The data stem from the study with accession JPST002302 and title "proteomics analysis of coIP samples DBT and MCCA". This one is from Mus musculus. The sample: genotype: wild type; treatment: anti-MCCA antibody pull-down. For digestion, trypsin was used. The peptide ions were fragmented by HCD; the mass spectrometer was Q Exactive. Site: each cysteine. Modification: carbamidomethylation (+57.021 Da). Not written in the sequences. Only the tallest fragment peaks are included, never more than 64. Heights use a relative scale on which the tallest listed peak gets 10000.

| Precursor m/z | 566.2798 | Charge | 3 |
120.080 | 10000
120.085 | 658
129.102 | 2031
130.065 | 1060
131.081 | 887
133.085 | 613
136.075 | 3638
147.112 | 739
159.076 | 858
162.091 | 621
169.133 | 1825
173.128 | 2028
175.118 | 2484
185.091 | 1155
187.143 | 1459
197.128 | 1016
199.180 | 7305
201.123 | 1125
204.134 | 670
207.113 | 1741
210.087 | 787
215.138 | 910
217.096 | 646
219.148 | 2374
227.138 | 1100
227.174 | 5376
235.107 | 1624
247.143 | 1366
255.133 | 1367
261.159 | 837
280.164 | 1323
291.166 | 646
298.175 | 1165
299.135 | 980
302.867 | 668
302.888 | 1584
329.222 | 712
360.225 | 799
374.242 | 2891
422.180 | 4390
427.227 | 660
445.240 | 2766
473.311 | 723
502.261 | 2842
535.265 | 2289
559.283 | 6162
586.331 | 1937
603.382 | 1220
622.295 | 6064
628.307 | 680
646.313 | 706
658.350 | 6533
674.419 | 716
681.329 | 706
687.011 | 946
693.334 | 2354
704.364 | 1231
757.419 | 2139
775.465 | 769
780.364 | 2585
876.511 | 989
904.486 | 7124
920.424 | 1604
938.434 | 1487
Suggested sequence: FSNPVTLGTSASISCR
Certainty: confident
Mods: only the fixed ones
Calculated monoisotopic mass: 1695.8250 Da
Precursor error: -4.4 ppm
Matched intensity: 33%
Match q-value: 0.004
Measured neutral mass: 1695.818 Da
Cleavage: one end was not made by the enzyme
Matched peaks: 120.080 immonium F; 622.295 y5; 422.180 y3; 780.364 y7; 175.118 y1; 693.334 y6; 535.265 y4; 207.113 a2; 235.107 b2; 920.424 y9-H2O; 938.434 y9; 280.164 internal PVT-H2O; 298.175 internal PVT; 299.135 internal SNP; 646.313 b6; 628.307 b6-H2O; 217.096 b2-H2O